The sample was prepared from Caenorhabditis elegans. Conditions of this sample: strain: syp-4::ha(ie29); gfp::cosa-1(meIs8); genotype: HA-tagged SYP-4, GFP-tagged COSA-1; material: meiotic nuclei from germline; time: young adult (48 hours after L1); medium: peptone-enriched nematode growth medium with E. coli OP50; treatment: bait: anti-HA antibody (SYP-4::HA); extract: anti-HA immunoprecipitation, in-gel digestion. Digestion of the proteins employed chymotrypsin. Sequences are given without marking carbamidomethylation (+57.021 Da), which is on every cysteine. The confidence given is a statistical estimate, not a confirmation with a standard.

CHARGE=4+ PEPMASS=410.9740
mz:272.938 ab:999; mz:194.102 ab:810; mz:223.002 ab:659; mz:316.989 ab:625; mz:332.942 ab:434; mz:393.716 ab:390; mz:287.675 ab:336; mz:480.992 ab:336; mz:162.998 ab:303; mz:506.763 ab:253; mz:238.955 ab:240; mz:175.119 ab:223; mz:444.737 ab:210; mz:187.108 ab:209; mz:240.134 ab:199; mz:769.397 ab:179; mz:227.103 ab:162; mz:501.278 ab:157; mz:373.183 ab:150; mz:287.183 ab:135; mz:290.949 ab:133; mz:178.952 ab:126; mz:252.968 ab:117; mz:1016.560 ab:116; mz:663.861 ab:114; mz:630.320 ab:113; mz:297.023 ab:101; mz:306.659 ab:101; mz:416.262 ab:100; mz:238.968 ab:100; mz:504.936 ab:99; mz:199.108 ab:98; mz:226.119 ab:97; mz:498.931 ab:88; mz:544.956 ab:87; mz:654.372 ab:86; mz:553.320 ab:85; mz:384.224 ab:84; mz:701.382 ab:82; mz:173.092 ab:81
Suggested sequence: ADKTAEKKDTHRIQ, probability 90%
Molecular formula: C68H117N23O24
Error: +1.6 ppm
Species: Caenorhabditis elegans
Cleavage: one end was not made by the enzyme
Residues whose order the peaks leave open: A1-K3, T4-K8, R12-Q14
Fragment ions:
416.262: y3
553.320: y4
654.372: y5
769.397: y6
663.861: y11^2